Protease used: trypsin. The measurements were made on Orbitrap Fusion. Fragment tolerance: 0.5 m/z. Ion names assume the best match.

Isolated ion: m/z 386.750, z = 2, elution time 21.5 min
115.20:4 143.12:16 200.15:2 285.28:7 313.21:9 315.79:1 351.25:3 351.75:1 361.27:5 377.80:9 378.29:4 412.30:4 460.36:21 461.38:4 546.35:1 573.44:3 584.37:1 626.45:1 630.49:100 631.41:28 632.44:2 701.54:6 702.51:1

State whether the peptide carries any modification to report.
None.

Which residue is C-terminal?
Lysine, i.e. K.

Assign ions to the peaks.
{"361.27": "y3+ +TLK", "460.36": "y4+ +V", "573.44": "y5+ +L", "630.49": "y6+ +G", "701.54": "y7+ +A", "351.25": "y7++", "143.12": "b2+ +AA", "200.15": "b3+ +G", "313.21": "b4+ +L", "412.30": "b5+ +V", "626.45": "b7+ +TL", "115.20": "a2+", "285.28": "a4+", "377.80": "precursor-H2O++", "461.38": "y4+ isotope", "631.41": "y6+ isotope", "702.51": "y7+ isotope"}

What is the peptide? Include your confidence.
AAGLVTLK
How sure: 0.99

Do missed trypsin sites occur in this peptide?
Missed cleavages: none.

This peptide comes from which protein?
NLPA lipoprotein (Blon_1721, B7GSW7, Bifidobacterium longum), residues 163 to 170.

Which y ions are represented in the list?
y3, y4, y5, y6 and y7.

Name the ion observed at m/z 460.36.
That's y4+ at m/z 460.36, in other words the last 4 residues (VTLK), charge 1+.